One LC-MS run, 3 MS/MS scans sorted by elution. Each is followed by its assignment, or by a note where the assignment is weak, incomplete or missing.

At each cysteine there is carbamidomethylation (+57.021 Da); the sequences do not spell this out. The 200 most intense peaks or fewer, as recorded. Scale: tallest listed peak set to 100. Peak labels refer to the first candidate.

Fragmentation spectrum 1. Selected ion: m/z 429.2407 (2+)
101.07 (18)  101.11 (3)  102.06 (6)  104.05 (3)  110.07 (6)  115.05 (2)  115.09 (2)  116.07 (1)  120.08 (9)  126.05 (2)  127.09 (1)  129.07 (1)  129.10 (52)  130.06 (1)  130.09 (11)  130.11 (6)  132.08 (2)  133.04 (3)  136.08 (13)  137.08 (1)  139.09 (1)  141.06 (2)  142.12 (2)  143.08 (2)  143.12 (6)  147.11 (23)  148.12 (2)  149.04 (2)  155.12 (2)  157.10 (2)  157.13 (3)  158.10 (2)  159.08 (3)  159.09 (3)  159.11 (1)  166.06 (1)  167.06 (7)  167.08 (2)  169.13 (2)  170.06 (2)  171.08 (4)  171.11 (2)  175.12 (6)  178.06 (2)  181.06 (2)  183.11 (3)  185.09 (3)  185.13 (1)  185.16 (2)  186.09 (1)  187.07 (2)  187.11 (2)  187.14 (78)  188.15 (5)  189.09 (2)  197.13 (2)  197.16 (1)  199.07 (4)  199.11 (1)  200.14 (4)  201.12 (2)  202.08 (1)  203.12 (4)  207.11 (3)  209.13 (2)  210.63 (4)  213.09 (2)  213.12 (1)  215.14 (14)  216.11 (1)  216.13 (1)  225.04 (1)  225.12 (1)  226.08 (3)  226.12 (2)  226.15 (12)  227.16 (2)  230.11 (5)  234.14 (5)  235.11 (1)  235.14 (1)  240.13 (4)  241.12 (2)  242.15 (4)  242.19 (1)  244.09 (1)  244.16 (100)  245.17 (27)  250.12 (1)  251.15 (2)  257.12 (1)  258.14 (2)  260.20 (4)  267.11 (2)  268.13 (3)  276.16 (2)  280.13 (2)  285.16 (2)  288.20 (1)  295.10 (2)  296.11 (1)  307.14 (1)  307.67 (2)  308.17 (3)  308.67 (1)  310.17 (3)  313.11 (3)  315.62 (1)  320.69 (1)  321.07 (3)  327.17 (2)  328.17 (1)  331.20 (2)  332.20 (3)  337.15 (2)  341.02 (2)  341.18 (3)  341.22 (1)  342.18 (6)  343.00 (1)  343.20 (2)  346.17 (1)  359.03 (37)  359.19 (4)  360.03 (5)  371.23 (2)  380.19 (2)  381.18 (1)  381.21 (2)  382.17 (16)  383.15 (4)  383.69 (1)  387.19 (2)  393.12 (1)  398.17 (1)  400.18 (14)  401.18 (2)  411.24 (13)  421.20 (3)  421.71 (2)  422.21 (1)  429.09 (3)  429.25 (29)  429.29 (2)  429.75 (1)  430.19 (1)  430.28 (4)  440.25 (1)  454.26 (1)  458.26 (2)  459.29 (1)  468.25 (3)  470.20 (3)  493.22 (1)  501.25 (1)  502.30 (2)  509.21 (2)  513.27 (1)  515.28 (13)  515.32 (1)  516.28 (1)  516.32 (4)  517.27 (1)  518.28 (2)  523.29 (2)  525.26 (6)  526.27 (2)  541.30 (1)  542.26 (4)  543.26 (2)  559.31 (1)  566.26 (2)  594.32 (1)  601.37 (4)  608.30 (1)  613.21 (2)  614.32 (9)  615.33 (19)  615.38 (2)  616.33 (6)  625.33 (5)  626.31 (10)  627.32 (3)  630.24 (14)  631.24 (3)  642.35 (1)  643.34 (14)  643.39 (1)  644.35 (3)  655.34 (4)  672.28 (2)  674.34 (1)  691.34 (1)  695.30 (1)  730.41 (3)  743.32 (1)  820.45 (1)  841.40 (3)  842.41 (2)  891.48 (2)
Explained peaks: no assignments
Top hit: unassigned

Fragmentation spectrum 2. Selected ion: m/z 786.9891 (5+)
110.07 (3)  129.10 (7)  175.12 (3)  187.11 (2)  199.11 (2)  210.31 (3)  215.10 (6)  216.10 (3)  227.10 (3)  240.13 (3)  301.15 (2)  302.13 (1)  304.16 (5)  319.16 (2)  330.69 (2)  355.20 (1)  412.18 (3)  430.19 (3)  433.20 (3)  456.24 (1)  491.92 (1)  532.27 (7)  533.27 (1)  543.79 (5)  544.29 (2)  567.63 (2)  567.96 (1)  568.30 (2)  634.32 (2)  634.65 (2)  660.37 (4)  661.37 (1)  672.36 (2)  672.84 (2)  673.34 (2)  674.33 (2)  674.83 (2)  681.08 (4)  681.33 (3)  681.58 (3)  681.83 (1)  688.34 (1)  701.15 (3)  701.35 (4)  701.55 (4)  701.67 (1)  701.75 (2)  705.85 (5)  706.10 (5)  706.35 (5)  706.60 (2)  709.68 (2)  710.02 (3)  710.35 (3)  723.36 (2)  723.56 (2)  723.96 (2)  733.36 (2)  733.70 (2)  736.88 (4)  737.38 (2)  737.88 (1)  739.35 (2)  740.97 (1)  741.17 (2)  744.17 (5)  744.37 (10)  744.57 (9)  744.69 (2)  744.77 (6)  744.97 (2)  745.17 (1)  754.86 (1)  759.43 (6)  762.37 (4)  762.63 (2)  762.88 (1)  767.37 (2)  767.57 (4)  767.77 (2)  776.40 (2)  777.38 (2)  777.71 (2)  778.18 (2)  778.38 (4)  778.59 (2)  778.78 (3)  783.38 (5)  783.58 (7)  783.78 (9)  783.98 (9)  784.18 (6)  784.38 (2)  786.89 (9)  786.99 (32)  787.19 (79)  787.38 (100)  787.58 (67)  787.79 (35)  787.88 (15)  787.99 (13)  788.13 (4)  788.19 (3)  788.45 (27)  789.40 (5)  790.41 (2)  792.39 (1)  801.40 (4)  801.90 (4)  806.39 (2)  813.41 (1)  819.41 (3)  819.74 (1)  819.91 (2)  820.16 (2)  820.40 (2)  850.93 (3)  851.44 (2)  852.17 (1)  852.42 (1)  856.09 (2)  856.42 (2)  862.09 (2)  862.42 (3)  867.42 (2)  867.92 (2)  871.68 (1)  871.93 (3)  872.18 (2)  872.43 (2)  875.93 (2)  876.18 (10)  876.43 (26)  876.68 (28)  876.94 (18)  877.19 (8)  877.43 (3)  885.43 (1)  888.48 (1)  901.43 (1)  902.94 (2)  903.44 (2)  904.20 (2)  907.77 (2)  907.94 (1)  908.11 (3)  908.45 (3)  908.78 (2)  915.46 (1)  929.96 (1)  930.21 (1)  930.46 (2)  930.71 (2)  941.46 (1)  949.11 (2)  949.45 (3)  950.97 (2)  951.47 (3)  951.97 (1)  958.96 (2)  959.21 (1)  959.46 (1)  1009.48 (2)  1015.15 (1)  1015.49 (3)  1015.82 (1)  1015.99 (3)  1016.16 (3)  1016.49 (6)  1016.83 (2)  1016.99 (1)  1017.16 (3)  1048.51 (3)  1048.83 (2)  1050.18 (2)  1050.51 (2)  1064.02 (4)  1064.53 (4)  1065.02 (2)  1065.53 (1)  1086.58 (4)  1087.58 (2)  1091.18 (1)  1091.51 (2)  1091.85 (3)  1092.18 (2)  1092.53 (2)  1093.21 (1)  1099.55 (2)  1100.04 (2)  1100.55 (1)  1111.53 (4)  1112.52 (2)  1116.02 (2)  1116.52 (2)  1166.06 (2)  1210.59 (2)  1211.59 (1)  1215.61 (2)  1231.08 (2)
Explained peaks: no assignments
Top hit: unassigned

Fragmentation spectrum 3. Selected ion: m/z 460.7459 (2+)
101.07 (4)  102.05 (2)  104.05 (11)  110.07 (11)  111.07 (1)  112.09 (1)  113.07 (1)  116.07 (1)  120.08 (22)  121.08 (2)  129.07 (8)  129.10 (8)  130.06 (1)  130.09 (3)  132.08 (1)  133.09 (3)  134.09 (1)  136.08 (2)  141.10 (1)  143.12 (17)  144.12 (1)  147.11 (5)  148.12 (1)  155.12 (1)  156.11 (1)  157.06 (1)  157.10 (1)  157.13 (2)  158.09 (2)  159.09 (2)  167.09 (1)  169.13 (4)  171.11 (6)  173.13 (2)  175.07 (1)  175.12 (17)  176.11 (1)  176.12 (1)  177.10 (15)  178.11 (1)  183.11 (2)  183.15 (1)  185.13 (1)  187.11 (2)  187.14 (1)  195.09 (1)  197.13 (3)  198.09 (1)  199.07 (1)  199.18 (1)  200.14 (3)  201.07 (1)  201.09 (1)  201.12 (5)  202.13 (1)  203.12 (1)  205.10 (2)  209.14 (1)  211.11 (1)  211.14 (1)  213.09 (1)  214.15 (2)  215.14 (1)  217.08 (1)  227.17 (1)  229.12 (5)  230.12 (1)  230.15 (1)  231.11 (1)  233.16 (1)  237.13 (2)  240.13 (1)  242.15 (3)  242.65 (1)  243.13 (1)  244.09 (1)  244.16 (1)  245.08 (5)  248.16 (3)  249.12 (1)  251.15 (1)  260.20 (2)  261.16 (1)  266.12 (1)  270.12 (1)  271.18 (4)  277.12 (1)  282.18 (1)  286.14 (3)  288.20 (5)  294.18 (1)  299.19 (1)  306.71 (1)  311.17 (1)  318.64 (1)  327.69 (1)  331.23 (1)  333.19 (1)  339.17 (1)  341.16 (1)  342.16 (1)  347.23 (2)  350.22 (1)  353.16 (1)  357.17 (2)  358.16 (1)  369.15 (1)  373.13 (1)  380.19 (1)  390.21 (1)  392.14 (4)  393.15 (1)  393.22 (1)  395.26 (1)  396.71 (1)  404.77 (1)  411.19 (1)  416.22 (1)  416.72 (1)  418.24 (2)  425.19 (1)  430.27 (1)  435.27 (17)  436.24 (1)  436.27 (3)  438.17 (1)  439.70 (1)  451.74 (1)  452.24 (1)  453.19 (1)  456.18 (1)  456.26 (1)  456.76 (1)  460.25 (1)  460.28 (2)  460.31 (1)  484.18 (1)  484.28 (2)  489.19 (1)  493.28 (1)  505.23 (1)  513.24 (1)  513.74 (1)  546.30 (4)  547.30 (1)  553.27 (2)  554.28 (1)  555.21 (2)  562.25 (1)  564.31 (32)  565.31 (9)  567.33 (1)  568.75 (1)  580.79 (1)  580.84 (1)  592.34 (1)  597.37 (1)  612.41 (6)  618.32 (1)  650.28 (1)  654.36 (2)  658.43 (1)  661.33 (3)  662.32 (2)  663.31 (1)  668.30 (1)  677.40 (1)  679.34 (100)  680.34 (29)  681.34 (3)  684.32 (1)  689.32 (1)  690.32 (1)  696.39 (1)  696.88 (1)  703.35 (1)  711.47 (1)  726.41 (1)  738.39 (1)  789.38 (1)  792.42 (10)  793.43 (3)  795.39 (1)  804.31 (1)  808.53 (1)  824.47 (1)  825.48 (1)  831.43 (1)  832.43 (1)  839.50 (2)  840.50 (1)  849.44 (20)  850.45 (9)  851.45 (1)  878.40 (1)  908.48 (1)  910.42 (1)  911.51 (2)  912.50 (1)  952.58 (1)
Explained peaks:
101.07: a1
102.05: E immonium
112.09: R-NH3 immonium
120.08: F immonium
121.08: F immonium 13C
158.09: y1-NH3
175.12: y1
176.12: y1 13C
214.15: a2
215.14: int. EL-CO
217.08: int. DE-CO
233.16: int. LF-CO
242.15: b2
243.13: int. EL
245.08: int. DE
261.16: int. LF
271.18: y2-NH3
288.20: y2
358.16: int. DEL
392.14: int. FDE
393.15: int. FDE 13C
396.71: y6^2
451.74: parent-H2O^2
452.24: parent-H2O^2 13C
505.23: int. LFDE
661.33: y5-H2O
662.32: y5-NH3
679.34: y5
680.34: y5 13C
681.34: y5 13C2
792.42: y6
793.43: y6 13C
Top hit: QLFDELR
How sure: uncertain

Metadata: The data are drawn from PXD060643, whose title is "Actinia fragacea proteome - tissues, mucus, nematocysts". Biological source: Actinia fragacea. Proteins were cut into peptides with trypsin. Which instrument? Q Exactive HF.